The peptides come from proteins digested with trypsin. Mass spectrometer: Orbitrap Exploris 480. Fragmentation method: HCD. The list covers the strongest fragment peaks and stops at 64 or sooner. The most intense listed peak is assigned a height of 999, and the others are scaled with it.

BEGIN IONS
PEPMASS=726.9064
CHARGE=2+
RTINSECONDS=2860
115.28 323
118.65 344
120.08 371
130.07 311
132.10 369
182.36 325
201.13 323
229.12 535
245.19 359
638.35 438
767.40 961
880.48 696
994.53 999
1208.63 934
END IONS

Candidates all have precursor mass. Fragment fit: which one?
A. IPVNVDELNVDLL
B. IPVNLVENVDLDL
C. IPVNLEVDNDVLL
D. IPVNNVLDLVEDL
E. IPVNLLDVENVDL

A; IPVNVDELNVDLL.

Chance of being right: 0.98
Peaks accounted for:
- 132.10: y1+
- 245.19: y2+
- 638.35: b6+
- 767.40: b7+
- 880.48: b8+
- 994.53: b9+
- 1208.63: b11+
- 229.12: int DL